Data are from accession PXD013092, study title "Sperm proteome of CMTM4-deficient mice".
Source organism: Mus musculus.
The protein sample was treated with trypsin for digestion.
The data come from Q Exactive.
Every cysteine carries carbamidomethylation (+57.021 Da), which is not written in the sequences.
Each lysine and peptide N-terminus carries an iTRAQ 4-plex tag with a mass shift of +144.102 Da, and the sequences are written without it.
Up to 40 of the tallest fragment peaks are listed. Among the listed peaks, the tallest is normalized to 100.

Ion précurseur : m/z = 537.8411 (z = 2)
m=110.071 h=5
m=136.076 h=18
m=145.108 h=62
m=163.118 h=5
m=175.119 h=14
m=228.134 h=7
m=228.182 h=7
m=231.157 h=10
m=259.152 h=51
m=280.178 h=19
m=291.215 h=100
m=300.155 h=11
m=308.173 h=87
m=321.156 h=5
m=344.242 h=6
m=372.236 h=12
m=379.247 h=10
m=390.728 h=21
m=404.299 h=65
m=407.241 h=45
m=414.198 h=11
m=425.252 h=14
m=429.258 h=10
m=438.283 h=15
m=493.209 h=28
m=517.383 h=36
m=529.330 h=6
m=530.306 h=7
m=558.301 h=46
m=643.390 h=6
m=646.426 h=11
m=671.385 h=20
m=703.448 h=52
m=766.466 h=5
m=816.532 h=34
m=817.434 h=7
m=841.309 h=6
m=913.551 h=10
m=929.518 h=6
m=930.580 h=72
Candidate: NLGEILK (confidence 98%)
Mods: only the fixed ones; Elemental formula: C43[13C]6H87N11[15N]2O13; Cleavages seen: 6 of 6
What each peak is:
mz,ion
291.215,y1
404.299,y2
145.108,whole tag
703.448,y5
259.152,b1
558.301,b4
517.383,y3
816.532,y6
671.385,b5
372.236,b2
300.155,internal LGE
646.426,y4
429.258,b3
231.157,a1
530.306,a4
344.242,a2
529.330,precursor-NH3++
643.390,a5